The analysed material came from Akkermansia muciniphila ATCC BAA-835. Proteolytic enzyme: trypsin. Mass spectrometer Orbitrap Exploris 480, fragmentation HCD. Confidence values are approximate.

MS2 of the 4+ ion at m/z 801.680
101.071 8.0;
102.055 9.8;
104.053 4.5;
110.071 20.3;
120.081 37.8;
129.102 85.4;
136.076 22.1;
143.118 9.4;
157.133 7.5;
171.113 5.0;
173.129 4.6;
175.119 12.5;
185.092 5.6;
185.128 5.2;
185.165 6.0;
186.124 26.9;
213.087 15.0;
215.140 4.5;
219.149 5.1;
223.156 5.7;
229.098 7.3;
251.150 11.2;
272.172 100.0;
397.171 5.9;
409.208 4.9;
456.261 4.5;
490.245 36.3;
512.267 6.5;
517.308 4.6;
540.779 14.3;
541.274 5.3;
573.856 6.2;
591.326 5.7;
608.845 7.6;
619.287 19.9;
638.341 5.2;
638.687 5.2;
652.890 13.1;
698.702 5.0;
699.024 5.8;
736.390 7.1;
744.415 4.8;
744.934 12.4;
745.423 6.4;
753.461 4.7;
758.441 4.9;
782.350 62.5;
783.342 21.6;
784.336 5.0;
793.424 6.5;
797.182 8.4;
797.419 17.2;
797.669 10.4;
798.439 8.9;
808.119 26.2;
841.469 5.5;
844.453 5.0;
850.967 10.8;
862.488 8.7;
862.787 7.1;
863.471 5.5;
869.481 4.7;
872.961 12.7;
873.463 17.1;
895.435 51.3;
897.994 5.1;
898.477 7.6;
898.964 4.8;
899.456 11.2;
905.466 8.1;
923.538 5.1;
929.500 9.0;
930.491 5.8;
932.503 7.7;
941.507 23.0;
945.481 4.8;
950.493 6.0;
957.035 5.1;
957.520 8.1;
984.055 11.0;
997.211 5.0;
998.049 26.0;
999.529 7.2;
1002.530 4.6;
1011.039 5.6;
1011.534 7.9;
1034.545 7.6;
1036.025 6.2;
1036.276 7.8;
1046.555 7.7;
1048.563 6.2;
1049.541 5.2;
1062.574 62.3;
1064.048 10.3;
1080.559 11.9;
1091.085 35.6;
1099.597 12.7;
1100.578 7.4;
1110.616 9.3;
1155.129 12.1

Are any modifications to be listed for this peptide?
No.

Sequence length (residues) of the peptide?
Residue count: 29.

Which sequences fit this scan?
IARDLALLEDLERTAGGSLEGKLYEPMSR (good)

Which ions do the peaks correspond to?
175.12 [y1], 490.25 [y4], 619.29 [y5], 782.35 [y6], 895.44 [y7], 512.27 [y8^2], 1080.56 [y9], 540.78 [y9^2], 698.70 [y19^3], 185.13 [b2], 456.26 [b4], 753.46 [b7], 1110.62 [b10], 869.48 [b16^2], 897.99 [b17^2], 941.51 [b18^2], 998.05 [b19^2], 1062.57 [b20^2], 1091.09 [b21^2], 1155.13 [b22^2], 808.12 [b23^3], 932.50 [b18-H2O^2], 157.13 [a2], 797.18 [precursor-H2O^4], 797.42 [precursor-NH3^4], 102.06 [imm. E], 104.05 [imm. M], 136.08 [imm. Y], 797.67 [precursor-NH3^4+i]